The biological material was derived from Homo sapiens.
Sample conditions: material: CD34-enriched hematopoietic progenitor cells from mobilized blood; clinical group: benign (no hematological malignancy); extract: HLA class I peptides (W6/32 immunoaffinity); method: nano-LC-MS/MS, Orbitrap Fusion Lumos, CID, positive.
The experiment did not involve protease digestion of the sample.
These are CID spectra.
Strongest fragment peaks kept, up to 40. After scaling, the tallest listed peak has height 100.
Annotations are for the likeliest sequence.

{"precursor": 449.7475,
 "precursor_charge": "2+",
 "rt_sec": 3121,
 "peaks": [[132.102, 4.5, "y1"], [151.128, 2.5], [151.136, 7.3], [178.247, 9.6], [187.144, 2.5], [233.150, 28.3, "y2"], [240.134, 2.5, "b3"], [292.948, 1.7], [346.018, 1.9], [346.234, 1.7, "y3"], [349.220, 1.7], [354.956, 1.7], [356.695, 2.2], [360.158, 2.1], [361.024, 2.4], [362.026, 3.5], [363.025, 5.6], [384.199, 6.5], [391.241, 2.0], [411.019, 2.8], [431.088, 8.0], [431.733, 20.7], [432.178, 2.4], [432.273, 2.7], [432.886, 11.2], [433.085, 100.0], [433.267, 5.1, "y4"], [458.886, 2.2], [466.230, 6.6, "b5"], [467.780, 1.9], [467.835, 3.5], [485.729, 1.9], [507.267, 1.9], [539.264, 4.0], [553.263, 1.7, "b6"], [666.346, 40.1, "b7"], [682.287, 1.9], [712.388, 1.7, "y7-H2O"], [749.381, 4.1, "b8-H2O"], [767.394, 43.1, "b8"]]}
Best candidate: APAPESITL
Confidence: fairly high, 95%
Modifications: none | Monoisotopic mass: 897.4807 Da | Precursor error: -0.3 ppm | Cleavages seen: 5 of 8 | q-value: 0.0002 | From protein: Chromodomain-helicase-DNA-binding protein 8 (CHD8, Q9HCK8) | Position in protein: 84-92 | Species: Homo sapiens | Observed mass: 897.480 Da